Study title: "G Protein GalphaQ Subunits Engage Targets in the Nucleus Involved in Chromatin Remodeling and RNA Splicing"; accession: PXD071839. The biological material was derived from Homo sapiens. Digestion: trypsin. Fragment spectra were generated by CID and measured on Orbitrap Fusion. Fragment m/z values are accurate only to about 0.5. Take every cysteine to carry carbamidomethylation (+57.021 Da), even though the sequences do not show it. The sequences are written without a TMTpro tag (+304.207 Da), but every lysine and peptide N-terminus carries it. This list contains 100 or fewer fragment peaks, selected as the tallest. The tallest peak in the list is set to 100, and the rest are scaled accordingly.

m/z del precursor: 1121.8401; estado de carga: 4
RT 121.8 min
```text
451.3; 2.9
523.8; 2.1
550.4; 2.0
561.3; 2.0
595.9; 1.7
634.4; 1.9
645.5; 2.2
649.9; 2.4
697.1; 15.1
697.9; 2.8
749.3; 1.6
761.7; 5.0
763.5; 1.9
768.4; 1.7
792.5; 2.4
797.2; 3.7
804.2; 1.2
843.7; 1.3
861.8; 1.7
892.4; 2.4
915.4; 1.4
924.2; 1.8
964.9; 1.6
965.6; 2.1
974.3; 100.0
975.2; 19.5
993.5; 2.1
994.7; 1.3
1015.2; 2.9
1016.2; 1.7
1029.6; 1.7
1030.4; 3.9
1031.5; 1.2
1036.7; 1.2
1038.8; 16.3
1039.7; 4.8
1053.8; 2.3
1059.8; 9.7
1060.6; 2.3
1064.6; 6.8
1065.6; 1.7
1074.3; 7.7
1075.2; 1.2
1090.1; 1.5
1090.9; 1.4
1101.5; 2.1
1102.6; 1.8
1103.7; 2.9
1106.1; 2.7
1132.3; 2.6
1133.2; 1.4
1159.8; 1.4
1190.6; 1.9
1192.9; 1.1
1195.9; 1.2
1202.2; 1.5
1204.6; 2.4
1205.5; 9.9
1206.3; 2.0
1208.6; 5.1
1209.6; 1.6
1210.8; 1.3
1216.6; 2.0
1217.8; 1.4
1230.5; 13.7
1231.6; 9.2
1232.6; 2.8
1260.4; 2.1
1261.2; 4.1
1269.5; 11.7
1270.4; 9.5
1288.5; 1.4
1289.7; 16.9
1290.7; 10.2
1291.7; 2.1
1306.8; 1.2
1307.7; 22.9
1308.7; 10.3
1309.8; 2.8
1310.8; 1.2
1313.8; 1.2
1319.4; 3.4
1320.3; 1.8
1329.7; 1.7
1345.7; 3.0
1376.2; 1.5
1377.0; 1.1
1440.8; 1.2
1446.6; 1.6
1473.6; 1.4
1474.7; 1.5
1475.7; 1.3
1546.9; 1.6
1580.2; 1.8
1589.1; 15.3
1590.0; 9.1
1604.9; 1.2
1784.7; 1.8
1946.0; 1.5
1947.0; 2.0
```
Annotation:
ion	m/z
y_1	451.3
y_4	792.5
y_7^2	697.1
y_8^2	761.7
y_9^2	797.2
y_15^2	1132.3
y_16^2	1205.5
y_23^2	1589.1
b_5	892.4
b_6	993.5
b_7	1064.6
b_9	1208.6
b_10	1307.7
b_20^2	1204.6
b_21^2	1269.5
y_3-18	645.5
b_8-18	1103.7
b_10-18	1289.7
b_6 M+1	994.7
b_7 M+1	1065.6
b_9 M+1	1209.6
b_10-18 M+1	1290.7
b_10 M+1	1308.7
Peptide call: TEVEETAGSVPAEELVEM[+15.9949]DAEPQ[+0.9840]EAEPAKELVK
P(correct): 0.45
Not ruled out: TEVEETAGSVPAEELVEM[+15.9949]DAEPQEAEPAKELVK isolated at M+1 (0.35)
A deamidated peptide is hard to tell from a heavier isotope of the unmodified one.